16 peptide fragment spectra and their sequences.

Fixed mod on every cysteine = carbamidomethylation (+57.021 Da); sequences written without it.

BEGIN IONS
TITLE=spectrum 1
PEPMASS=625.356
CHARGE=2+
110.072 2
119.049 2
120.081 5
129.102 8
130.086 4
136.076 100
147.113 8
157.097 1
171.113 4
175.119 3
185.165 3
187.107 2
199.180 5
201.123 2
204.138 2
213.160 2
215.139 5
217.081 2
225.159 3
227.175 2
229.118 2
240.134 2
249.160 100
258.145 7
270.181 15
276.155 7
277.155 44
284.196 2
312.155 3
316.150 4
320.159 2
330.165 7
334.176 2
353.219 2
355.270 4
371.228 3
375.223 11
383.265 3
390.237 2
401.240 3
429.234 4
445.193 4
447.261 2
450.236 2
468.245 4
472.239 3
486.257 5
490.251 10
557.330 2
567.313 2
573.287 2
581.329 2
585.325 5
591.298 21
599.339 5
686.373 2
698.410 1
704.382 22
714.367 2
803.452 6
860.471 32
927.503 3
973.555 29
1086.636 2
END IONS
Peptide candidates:
1) YLLGVITDVEK (0.99)
Protein: isoleucine--tRNA ligase (LOC118277590, A0A9R0DRQ3) | Protein's organism: Spodoptera frugiperda | Observed mass: 1248.697 Da
Ion assignments: 129.102: y1-H2O+ | 130.086: y1-NH3+ | 136.076: imm. Y | 147.113: y1+ | 157.097: internal-GV | 171.113: internal-LG | 185.165: internal-VI-CO | 199.180: internal-LL-CO | 201.123: internal-VE-CO | 213.160: internal-VI | 215.139: internal-IT | 217.081: internal-TD | 227.175: internal-LL | 229.118: internal-VE | 249.160: a2+ | 258.145: y2-H2O+ | 270.181: internal-LGV | 276.155: y2+ | 277.155: b2+ | 284.196: internal-LLG | 312.155: internal-ITD-H2O | 316.150: internal-TDV | 330.165: internal-ITD | 371.228: internal-GVIT | 375.223: y3+ | 383.265: internal-LLGV | 390.237: b3+ | 429.234: internal-VITD | 445.193: internal-TDVE | 447.261: b4+ | 472.239: y4-H2O+ | 490.251: y4+ | 573.287: y5-H2O+ | 591.298: y5+ | 686.373: y6-H2O+ | 704.382: y6+ | 803.452: y7+ | 860.471: y8+ | 973.555: y9+ | 1086.636: y10+

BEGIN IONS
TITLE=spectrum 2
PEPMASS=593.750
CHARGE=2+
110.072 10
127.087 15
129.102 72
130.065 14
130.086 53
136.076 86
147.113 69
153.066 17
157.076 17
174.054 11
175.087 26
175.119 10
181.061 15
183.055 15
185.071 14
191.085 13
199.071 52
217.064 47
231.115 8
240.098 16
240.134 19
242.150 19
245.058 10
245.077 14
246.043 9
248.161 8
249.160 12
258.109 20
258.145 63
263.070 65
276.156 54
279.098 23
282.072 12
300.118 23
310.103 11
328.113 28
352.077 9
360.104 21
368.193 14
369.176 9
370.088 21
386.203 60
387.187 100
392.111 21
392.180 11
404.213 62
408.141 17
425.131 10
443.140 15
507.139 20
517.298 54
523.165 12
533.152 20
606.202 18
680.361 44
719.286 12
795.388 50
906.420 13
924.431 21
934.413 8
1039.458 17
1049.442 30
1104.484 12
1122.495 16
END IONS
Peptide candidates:
1) M[+15.9949]DEDYIQEK (0.99)
Protein: Protein HGH1 homolog (LOC118280976, A0A9R0DJQ3) | Protein's organism: Spodoptera frugiperda | Observed mass: 1185.485 Da
Ion assignments: 129.102: y1-H2O+ | 130.086: y1-NH3+ | 136.076: imm. Y | 147.113: y1+ | 199.071: b2-CH4SO+ | 240.098: internal-QE-H2O | 242.150: internal-IQ | 245.058: b2-H2O+ | 245.077: internal-DE | 258.109: internal-QE | 258.145: y2-H2O+ | 263.070: b2+ | 276.156: y2+ | 279.098: internal-DY | 328.113: b3-CH4SO+ | 360.104: internal-DED | 386.203: y3-H2O+ | 387.187: y3-NH3+ | 392.111: b3+ | 392.180: internal-DYI | 404.213: y3+ | 408.141: internal-EDY | 443.140: b4-CH4SO+ | 507.139: b4+ | 517.298: y4+ | 523.165: internal-DEDY | 606.202: b5-CH4SO+ | 680.361: y5+ | 719.286: b6-CH4SO+ | 795.388: y6+ | 906.420: y7-H2O+ | 924.431: y7+ | 1039.458: y8+

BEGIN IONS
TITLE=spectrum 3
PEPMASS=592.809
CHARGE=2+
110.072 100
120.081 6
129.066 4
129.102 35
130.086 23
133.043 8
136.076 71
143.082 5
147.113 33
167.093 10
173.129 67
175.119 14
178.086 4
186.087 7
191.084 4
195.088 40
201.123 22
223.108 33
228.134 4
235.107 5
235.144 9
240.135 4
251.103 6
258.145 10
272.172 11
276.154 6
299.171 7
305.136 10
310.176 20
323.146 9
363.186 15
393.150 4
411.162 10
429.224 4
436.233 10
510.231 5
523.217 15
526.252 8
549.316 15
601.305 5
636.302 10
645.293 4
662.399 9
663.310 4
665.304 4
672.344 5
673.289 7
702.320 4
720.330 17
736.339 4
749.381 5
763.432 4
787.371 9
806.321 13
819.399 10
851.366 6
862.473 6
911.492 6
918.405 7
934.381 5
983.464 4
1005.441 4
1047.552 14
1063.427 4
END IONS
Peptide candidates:
1) HGQLLLCSEK (0.99)
Observed mass: 1183.603 Da
Ion assignments: 110.072: imm. H | 129.102: y1-H2O+ | 130.086: y1-NH3+ | 133.043: imm. C(cam) | 147.113: y1+ | 167.093: a2+ | 186.087: internal-GQ | 195.088: b2+ | 258.145: y2-H2O+ | 276.154: y2+ | 299.171: internal-GQL | 305.136: b3-H2O+ | 323.146: b3+ | 363.186: y3+ | 436.233: b4+ | 523.217: y4+ | 549.316: b5+ | 636.302: y5+ | 662.399: b6+ | 749.381: y6+ | 862.473: y7+ | 1047.552: y9+

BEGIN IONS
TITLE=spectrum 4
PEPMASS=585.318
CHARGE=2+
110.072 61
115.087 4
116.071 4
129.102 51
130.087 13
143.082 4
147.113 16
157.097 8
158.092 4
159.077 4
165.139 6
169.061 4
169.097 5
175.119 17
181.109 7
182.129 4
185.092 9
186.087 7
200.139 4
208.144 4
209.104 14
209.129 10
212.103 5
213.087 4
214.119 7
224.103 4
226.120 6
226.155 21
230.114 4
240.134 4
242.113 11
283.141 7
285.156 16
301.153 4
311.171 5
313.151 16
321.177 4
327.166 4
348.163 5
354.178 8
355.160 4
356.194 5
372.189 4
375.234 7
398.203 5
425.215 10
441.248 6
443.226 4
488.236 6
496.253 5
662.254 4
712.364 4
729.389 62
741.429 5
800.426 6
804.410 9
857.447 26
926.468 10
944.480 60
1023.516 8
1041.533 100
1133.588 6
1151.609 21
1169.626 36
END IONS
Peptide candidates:
1) KPSGAPQELSR (0.99)
Protein: Targeting protein for Xklp2 (LOC118264619, A0A9R0EH65) | Protein's organism: Spodoptera frugiperda | Observed mass: 1168.621 Da
Ion assignments: 157.097: internal-PS-CO | 158.092: y1-NH3+ | 169.097: internal-AP | 175.119: y1+ | 185.092: internal-PS | 208.144: b2-H2O+ | 209.129: b2-NH3+ | 224.103: internal-PSG-H2O | 226.120: internal-PQ | 226.155: b2+ | 242.113: internal-PSG | 313.151: internal-PSGA | 354.178: internal-GAPQ | 355.160: internal-PQE | 356.194: y6-H2O++ | 375.234: y3+ | 398.203: b8++ | 441.248: b5+ | 712.364: y6-NH3+ | 729.389: y6+ | 800.426: y7+ | 857.447: y8+ | 926.468: y9-H2O+ | 944.480: y9+ | 1023.516: y10-H2O+ | 1041.533: y10+ | 1169.626: precursor+

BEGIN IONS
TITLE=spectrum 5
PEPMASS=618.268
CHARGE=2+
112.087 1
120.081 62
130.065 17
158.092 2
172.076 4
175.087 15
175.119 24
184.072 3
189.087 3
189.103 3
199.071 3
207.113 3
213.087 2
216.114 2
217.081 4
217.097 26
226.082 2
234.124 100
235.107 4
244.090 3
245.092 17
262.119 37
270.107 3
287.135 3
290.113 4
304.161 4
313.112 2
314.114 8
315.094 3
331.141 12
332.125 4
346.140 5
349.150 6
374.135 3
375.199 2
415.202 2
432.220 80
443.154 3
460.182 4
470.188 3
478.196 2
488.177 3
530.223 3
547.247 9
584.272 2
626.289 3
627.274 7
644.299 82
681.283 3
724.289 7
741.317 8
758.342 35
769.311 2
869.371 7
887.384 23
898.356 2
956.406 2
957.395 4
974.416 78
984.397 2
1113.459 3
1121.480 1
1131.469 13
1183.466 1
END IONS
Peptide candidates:
1) NFSENPDGAER (0.99)
Protein: Plasminogen activator inhibitor 1 RNA-binding protein (LOC118266810, A0A2H1WD76) | Protein's organism: Spodoptera frugiperda | Observed mass: 1234.521 Da
Ion assignments: 112.087: imm. R-NH3 | 120.081: imm. F | 158.092: y1-NH3+ | 175.119: y1+ | 189.087: internal-SE-CO | 199.071: internal-SE-H2O | 207.113: internal-FS-CO | 213.087: internal-PD | 217.081: internal-SE | 217.097: internal-FS-H2O | 234.124: a2+ | 235.107: internal-FS | 245.092: b2-NH3+ | 262.119: b2+ | 270.107: internal-PDG | 287.135: y2-NH3+ | 304.161: y2+ | 331.141: b3-H2O+ | 332.125: b3-NH3+ | 349.150: b3+ | 375.199: y3+ | 432.220: y4+ | 460.182: b4-H2O+ | 470.188: internal-PDGAE | 478.196: b4+ | 530.223: y5-NH3+ | 547.247: y5+ | 626.289: y6-H2O+ | 627.274: y6-NH3+ | 644.299: y6+ | 741.317: y7-NH3+ | 758.342: y7+ | 869.371: y8-H2O+ | 887.384: y8+ | 956.406: y9-H2O+ | 957.395: y9-NH3+ | 974.416: y9+ | 1121.480: y10+

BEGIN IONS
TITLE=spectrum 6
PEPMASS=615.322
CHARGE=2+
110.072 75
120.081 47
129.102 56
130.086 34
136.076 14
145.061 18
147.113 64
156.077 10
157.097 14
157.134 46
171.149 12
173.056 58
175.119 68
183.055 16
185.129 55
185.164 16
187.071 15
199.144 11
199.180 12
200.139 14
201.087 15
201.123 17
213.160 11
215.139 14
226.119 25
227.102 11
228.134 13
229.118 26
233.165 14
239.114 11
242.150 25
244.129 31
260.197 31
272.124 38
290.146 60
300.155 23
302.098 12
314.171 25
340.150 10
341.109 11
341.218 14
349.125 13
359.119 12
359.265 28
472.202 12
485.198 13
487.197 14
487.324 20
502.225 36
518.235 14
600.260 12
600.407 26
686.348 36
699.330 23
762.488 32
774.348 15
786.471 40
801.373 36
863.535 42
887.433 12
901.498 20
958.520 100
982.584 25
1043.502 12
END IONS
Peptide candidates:
1) DGVGDGELQVIK (0.99)
Observed mass: 1228.629 Da
Ion assignments: 129.102: y1-H2O+ | 130.086: y1-NH3+ | 145.061: a2+ | 147.113: y1+ | 173.056: b2+ | 244.129: a3+ | 260.197: y2+ | 272.124: b3+ | 300.155: internal-GEL | 302.098: internal-DGE | 341.218: internal-LQV | 359.119: internal-GDGE | 359.265: y3+ | 487.324: y4+ | 600.407: y5+ | 786.471: y7+ | 901.498: y8+ | 958.520: y9+

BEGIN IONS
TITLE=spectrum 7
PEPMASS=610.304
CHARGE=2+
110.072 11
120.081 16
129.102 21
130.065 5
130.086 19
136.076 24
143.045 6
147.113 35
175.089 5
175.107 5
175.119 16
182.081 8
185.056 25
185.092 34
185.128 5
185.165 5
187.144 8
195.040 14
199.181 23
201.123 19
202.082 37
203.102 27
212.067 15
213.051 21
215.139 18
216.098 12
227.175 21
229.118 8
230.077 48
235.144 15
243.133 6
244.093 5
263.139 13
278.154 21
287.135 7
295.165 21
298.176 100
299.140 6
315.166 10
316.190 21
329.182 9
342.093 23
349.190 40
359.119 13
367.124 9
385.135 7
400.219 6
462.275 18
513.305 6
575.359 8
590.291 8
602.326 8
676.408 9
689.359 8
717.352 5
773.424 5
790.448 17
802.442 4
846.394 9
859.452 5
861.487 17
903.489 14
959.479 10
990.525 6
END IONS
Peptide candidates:
1) DNEANTLIAMK (0.99)
Observed mass: 1218.593 Da
Ion assignments: 129.102: y1-H2O+ | 130.086: y1-NH3+ | 147.113: y1+ | 202.082: a2+ | 212.067: b2-H2O+ | 213.051: b2-NH3+ | 230.077: b2+ | 278.154: y2+ | 287.135: internal-ANT | 329.182: internal-NTL | 342.093: b3-NH3+ | 349.190: y3+ | 359.119: b3+ | 400.219: internal-ANTL | 462.275: y4+ | 575.359: y5+ | 676.408: y6+ | 773.424: y7-NH3+ | 790.448: y7+ | 861.487: y8+ | 990.525: y9+

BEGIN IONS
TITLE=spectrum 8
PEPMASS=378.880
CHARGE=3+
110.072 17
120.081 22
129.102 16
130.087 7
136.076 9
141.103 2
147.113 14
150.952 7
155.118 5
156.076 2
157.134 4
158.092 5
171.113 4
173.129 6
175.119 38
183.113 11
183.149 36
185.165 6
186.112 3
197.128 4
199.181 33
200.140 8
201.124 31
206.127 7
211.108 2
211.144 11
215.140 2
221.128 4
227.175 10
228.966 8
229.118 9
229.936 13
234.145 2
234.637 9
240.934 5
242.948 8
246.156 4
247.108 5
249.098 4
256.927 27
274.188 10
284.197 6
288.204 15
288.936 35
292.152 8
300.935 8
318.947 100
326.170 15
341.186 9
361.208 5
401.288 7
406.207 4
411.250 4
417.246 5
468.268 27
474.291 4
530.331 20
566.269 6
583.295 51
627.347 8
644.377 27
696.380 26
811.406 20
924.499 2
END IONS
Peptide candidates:
1) LPLDIDGHVR (0.99)
Observed mass: 1133.618 Da
Ion assignments: 110.072: imm. H | 158.092: y1-NH3+ | 175.119: y1+ | 183.149: a2+ | 206.127: y3++ | 211.144: b2+ | 234.637: y4++ | 274.188: y2+ | 292.152: y5++ | 326.170: internal-PLD | 341.186: y9+++ | 406.207: y7++ | 411.250: y3+ | 468.268: y4+ | 566.269: y5-NH3+ | 583.295: y5+ | 696.380: y6+ | 811.406: y7+

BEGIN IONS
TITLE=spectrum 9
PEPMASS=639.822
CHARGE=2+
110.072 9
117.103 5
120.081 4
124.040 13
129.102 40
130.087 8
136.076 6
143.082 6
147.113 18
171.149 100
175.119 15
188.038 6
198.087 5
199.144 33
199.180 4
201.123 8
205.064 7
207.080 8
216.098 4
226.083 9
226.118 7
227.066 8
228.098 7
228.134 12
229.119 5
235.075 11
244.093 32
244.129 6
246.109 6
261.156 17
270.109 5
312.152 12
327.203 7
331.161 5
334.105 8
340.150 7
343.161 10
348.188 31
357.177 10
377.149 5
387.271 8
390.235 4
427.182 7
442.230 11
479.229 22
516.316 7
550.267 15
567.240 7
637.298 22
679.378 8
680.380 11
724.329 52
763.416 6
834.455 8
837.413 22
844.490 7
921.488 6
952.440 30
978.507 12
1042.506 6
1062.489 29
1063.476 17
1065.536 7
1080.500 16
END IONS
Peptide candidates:
1) VVQDISSAMSNK (0.99)
Protein: Glycerol-3-phosphate acyltransferase 1, mitochondrial isoform X1 (LOC118270204, A0A9R0DWH4) | Protein's organism: Spodoptera frugiperda | Observed mass: 1277.629 Da
Ion assignments: 129.102: y1-H2O+ | 130.087: y1-NH3+ | 147.113: y1+ | 171.149: a2+ | 199.144: b2+ | 201.123: internal-IS | 216.098: internal-QD-CO | 228.098: internal-SSA-H2O | 228.134: internal-VQ | 229.119: internal-DI | 244.093: internal-QD | 244.129: y2-NH3+ | 246.109: internal-SSA | 261.156: y2+ | 327.203: b3+ | 331.161: y3-NH3+ | 343.161: internal-VQD | 348.188: y3+ | 357.177: internal-QDI | 377.149: internal-SSAM | 442.230: b4+ | 479.229: y4+ | 550.267: y5+ | 637.298: y6+ | 724.329: y7+ | 837.413: y8+ | 952.440: y9+ | 1062.489: y10-H2O+ | 1063.476: y10-NH3+ | 1080.500: y10+

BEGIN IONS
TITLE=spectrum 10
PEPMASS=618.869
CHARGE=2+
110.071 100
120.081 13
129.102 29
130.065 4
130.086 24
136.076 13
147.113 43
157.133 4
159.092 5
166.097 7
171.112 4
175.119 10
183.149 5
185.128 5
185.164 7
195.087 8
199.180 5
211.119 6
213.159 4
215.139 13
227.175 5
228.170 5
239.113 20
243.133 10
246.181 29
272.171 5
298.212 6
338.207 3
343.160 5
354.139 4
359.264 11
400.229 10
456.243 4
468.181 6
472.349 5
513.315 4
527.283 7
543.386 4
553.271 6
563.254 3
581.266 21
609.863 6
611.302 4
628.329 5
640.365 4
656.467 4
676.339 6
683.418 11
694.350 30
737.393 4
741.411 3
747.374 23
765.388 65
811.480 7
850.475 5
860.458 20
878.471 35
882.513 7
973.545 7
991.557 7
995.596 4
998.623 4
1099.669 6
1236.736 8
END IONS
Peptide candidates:
1) HTDNILAIIVK (0.99)
Observed mass: 1235.723 Da
Ion assignments: 110.071: imm. H | 129.102: y1-H2O+ | 130.086: y1-NH3+ | 147.113: y1+ | 157.133: internal-LA-CO | 185.128: internal-LA | 185.164: internal-IV-CO | 199.180: internal-IL-CO | 211.119: a2+ | 213.159: internal-IV | 227.175: internal-IL | 228.170: y2-H2O+ | 239.113: b2+ | 246.181: y2+ | 298.212: internal-ILA | 343.160: internal-DNI | 354.139: b3+ | 359.264: y3+ | 456.243: internal-DNIL | 468.181: b4+ | 472.349: y4+ | 543.386: y5+ | 553.271: a5+ | 563.254: b5-H2O+ | 581.266: b5+ | 609.863: precursor-H2O++ | 656.467: y6+ | 676.339: b6-H2O+ | 694.350: b6+ | 737.393: a7+ | 747.374: b7-H2O+ | 765.388: b7+ | 850.475: a8+ | 860.458: b8-H2O+ | 878.471: b8+ | 973.545: b9-H2O+ | 991.557: b9+ | 998.623: y9+ | 1099.669: y10+ | 1236.736: precursor+

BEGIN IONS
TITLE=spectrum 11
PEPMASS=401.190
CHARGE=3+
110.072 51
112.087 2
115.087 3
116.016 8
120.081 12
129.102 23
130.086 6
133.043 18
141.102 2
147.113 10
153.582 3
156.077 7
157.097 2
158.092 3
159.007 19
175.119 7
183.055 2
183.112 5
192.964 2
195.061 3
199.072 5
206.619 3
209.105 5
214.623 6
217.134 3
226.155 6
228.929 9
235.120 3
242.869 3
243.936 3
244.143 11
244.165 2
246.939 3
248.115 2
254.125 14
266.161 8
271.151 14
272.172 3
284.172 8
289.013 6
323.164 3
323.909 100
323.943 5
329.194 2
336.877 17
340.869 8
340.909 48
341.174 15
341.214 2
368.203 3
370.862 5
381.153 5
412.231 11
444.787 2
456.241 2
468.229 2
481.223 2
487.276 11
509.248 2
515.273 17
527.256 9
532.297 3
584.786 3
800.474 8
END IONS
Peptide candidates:
1) NRPFCDGAHK (0.99)
Observed mass: 1200.548 Da
Ion assignments: 110.072: imm. H | 112.087: imm. R-NH3 | 120.081: imm. F | 129.102: y1-H2O+ | 130.086: y1-NH3+ | 133.043: imm. C(cam) | 147.113: y1+ | 206.619: y4++ | 254.125: b2-NH3+ | 266.161: y2-H2O+ | 271.151: b2+ | 284.172: y2+ | 368.203: b3+ | 381.153: internal-DGAH | 412.231: y4+ | 487.276: a4+ | 509.248: y5-H2O+ | 515.273: b4+ | 527.256: y5+

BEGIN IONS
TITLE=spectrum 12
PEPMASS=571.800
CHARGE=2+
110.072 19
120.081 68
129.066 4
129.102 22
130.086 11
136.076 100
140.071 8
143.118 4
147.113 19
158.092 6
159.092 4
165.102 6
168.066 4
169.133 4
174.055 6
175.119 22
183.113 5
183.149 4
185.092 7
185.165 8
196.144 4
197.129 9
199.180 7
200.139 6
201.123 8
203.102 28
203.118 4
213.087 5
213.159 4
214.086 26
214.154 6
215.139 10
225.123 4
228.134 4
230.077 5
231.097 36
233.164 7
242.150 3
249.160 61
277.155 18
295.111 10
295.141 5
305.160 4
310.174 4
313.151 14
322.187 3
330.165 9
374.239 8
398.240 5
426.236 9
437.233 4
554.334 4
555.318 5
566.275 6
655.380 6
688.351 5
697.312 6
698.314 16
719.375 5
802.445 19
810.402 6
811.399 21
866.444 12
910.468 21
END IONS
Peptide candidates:
1) YIFM[+15.9949]PTNLK (0.98)
Protein: SFRICE_017301 (LOC118274282, A0A2H1W1Z1) | Protein's organism: Spodoptera frugiperda | Observed mass: 1141.585 Da
Ion assignments: 120.081: imm. F | 129.102: y1-H2O+ | 130.086: y1-NH3+ | 136.076: imm. Y | 147.113: y1+ | 249.160: a2+ | 277.155: b2+ | 295.141: internal-PTN-H2O | 313.151: internal-PTN | 374.239: y3+ | 426.236: internal-PTNL | 554.334: y5-H2O+ | 555.318: y5-NH3+ | 655.380: y6-CH4SO+ | 719.375: y6+ | 802.445: y7-CH4SO+ | 866.444: y7+

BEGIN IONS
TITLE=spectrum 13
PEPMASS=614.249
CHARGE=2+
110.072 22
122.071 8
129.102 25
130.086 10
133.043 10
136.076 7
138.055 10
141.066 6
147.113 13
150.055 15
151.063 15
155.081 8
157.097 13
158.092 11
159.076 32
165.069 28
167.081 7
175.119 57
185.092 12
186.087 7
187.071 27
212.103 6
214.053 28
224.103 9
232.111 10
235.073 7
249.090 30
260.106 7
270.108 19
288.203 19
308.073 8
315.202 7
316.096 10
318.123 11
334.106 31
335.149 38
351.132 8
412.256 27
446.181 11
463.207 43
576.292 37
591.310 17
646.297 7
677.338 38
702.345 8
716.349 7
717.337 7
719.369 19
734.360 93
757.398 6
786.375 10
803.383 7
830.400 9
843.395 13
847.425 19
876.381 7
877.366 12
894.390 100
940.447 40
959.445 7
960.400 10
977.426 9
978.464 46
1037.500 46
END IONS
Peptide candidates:
1) DAM[+15.9949]CGTLQCR (0.99)
Protein: Disintegrin and metalloproteinase domain-containing protein 12 isoform X1 (LOC118270259, A0A9R0EXR1) | Protein's organism: Spodoptera frugiperda | Observed mass: 1226.483 Da
Ion assignments: 133.043: imm. C(cam) | 158.092: y1-NH3+ | 159.076: a2+ | 175.119: y1+ | 187.071: b2+ | 270.108: b3-CH4SO+ | 308.073: internal-M[+15.9949]C | 316.096: b3-H2O+ | 318.123: y2-NH3+ | 334.106: b3+ | 335.149: y2+ | 446.181: y3-NH3+ | 463.207: y3+ | 576.292: y4+ | 677.338: y5+ | 716.349: y6-H2O+ | 717.337: y6-NH3+ | 734.360: y6+ | 876.381: y7-H2O+ | 877.366: y7-NH3+ | 894.390: y7+ | 977.426: y8-CH4SO+

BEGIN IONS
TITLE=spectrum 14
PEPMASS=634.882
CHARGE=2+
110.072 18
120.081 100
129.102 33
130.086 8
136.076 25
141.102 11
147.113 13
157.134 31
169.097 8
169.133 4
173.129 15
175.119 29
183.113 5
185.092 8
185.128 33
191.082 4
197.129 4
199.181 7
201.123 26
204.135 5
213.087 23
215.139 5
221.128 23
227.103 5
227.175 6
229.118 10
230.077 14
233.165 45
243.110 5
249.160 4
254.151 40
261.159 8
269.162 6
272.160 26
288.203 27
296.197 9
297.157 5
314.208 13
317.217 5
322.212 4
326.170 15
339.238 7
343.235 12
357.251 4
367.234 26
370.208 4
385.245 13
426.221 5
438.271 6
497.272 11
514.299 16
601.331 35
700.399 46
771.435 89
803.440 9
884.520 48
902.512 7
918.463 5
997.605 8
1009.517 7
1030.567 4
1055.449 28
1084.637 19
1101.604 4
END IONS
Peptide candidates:
1) ALSLLAVSPELR (0.99)
Protein: Integrator complex subunit 1 isoform X1 (LOC118275732, A0A9R0EVC6) | Protein's organism: Spodoptera frugiperda | Observed mass: 1267.749 Da
Ion assignments: 157.134: a2+ | 173.129: internal-LS-CO | 175.119: y1+ | 183.113: internal-LS-H2O | 185.092: internal-SP | 185.128: b2+ | 199.181: internal-LL-CO | 201.123: internal-LS | 227.103: internal-PE | 227.175: internal-LL | 254.151: b3-H2O+ | 272.160: b3+ | 288.203: y2+ | 296.197: internal-LSL-H2O | 314.208: internal-LSL | 357.251: a4+ | 367.234: b4-H2O+ | 385.245: b4+ | 497.272: y4-NH3+ | 514.299: y4+ | 601.331: y5+ | 700.399: y6+ | 771.435: y7+ | 884.520: y8+ | 997.605: y9+ | 1084.637: y10+

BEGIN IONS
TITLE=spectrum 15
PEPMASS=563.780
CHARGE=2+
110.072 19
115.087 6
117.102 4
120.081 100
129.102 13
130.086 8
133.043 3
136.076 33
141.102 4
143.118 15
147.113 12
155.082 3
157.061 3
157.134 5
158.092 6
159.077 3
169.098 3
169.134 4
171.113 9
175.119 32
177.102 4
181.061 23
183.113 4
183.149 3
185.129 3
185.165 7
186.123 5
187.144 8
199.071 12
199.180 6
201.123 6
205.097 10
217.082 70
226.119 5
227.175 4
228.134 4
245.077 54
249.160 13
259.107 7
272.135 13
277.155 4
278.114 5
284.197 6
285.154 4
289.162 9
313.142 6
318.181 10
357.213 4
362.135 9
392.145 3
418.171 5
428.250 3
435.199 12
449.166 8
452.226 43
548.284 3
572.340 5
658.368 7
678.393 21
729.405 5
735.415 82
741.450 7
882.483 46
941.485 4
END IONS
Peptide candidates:
1) DEFGLIYNR (0.99)
Protein: Uncharacterized protein LOC118271831 (LOC118271831, A0A9R0D820) | Protein's organism: Spodoptera frugiperda | Observed mass: 1125.545 Da
Ion assignments: 120.081: imm. F | 136.076: imm. Y | 143.118: internal-GL-CO | 158.092: y1-NH3+ | 171.113: internal-GL | 175.119: y1+ | 177.102: internal-FG-CO | 199.180: internal-LI-CO | 205.097: internal-FG | 217.082: a2+ | 227.175: internal-LI | 245.077: b2+ | 249.160: internal-IY-CO | 272.135: y2-NH3+ | 277.155: internal-IY | 278.114: internal-YN | 284.197: internal-GLI | 289.162: y2+ | 318.181: internal-FGL | 392.145: b3+ | 435.199: y3-NH3+ | 449.166: b4+ | 452.226: y3+ | 548.284: y4-NH3+ | 678.393: y5+ | 735.415: y6+ | 882.483: y7+

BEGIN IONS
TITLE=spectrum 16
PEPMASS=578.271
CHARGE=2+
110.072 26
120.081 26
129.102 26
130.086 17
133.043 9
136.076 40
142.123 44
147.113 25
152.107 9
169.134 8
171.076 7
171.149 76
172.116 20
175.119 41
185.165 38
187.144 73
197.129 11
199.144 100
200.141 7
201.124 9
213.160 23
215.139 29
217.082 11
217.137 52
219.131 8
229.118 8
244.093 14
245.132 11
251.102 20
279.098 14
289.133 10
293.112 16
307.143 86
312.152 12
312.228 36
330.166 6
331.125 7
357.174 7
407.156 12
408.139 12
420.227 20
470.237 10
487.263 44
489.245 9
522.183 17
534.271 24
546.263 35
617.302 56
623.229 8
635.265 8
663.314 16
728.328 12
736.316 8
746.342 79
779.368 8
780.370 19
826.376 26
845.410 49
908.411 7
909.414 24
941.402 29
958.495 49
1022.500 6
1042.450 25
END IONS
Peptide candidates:
1) ITDYENICK (0.99)
Protein: Uncharacterized protein LOC118278980 (LOC118278980, A0A9R0ERQ8) | Protein's organism: Spodoptera frugiperda | Observed mass: 1154.527 Da
Ion assignments: 129.102: y1-H2O+ | 130.086: y1-NH3+ | 133.043: imm. C(cam) | 136.076: imm. Y | 147.113: y1+ | 187.144: a2+ | 197.129: b2-H2O+ | 215.139: b2+ | 289.133: y2-H2O+ | 307.143: y2+ | 312.152: b3-H2O+ | 330.166: b3+ | 357.174: internal-ENI | 407.156: internal-YEN | 408.139: internal-DYE | 420.227: y3+ | 522.183: internal-DYEN | 534.271: y4+ | 663.314: y5+ | 736.316: b6+ | 826.376: y6+ | 941.402: y7+ | 1042.450: y8+

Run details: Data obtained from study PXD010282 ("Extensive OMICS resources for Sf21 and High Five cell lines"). Species in the dataset: Spodoptera frugiperda and Trichoplusia ni. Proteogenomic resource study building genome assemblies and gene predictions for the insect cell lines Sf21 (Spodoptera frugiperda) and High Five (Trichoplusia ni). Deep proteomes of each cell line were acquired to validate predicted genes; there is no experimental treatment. The digest was prepared with trypsin. Fragment peaks have been charge-reduced to 1+ wherever their charge could be determined.